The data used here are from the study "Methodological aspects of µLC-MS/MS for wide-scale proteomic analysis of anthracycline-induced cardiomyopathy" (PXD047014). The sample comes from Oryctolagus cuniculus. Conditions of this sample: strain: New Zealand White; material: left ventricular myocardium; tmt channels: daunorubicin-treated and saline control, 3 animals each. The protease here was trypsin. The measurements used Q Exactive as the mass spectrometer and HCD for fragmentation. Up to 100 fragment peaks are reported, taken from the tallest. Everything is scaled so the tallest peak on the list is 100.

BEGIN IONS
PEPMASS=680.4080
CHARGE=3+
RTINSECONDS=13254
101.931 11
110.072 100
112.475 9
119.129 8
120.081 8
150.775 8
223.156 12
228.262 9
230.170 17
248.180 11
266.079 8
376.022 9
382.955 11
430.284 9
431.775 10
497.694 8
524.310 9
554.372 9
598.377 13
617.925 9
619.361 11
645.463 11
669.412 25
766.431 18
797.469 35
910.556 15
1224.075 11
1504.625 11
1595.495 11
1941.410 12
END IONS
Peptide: [TMT6plex]-LSPAAQLHLIFNEK[TMT6plex], 0.99
Mods: a TMT 6/10/11-plex tag on the N-terminus and a TMT 6/10/11-plex tag on K14
Chemical formula: C89[13C]8H157N21[15N]2O24
Calculated mass: 2038.1981 Da
Bond coverage: 8 of 13
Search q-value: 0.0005
Protein's organism: Oryctolagus cuniculus
Order taken from the database: L1-S2, P3-A4, N12-K14
Identified fragments: {"110.072": "H immonium", "797.469": "b6", "669.412": "b5", "766.431": "y4", "230.170": "whole tag", "910.556": "b7", "598.377": "b4", "619.361": "y3", "430.284": "b2", "524.310": "b8 2+", "120.081": "F immonium"}